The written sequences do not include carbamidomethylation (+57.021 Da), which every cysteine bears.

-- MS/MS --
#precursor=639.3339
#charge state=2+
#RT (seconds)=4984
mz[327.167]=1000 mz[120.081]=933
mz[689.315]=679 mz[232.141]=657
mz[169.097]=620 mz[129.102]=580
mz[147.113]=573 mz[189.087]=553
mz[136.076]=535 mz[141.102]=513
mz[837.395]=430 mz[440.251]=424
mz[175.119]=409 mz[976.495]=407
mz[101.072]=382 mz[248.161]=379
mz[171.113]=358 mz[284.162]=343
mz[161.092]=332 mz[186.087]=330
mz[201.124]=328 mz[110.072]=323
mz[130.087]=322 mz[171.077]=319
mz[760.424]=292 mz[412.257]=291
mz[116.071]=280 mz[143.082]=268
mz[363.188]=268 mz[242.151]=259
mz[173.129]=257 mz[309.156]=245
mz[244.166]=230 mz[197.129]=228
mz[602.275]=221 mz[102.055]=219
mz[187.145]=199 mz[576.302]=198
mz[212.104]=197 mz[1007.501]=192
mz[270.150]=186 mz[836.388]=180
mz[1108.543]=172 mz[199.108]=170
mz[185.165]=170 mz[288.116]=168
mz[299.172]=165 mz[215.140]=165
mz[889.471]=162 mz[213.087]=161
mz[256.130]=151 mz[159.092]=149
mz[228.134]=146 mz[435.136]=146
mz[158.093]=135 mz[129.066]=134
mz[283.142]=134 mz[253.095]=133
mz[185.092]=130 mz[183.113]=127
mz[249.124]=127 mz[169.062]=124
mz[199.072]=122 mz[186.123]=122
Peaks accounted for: 102.055 imm(E); 129.102 y1-H2O; 130.087 y1-NH3; 147.113 y1; 161.092 a2; 171.077 b2-H2O; 189.087 b2; 248.161 y2; 284.162 b3-H2O; 299.172 ALN internal; 363.188 y3; 576.302 y5; 760.424 y7; 889.471 y8; 976.495 y9
Proposed sequence: STLSEALNVDTK (confidence 99%)
Mods: none
Molecular formula: C53H92N14O22
Error: +1.7 ppm
Share of listed intensity explained: 27%
Bond coverage: 8 of 11
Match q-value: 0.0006

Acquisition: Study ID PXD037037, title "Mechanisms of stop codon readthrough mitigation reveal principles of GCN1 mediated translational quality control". Species in the dataset: Caenorhabditis elegans and Homo sapiens. Cleaved with trypsin. The measurements used Q Exactive HF as the mass spectrometer and HCD for fragmentation.